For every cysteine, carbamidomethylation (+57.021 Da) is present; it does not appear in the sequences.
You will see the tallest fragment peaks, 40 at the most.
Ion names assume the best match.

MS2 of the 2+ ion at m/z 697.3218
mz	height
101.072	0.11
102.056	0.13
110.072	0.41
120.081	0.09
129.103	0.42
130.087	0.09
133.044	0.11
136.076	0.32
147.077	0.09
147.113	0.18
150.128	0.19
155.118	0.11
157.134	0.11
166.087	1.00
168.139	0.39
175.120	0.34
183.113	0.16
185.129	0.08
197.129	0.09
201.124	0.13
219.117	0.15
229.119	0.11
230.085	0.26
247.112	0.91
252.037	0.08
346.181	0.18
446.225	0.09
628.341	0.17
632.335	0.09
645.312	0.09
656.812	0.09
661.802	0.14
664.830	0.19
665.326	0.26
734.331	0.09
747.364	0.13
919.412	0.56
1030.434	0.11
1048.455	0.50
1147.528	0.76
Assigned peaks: y(1) 175.120; y(5) 632.335; y(6) 747.364; y(8) 919.412; y(9) 1048.455; y(10) 1147.528; b(2) 247.112; b(3) 346.181; b(2)-CH4SO 183.113; a(2) 219.117; imm. Q 101.072; imm. E 102.056
Interpretation: VM[+15.9949]VEGDDETQVR
Probability correct: 99%
Runners-up: none close
Modified residues: oxidation on M2; Molecular formula: C55H92N16O24S; Monoisotopic mass: 1392.6191 Da; Bonds covered: 6 of 11; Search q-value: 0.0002; Precursor neutral mass: 1392.629 Da; Order not shown by the fragments: V1-M2, G5-D6, E8-V11

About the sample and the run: Proteins were proteolysed with trypsin. MS/MS on Q Exactive, fragmentation by HCD.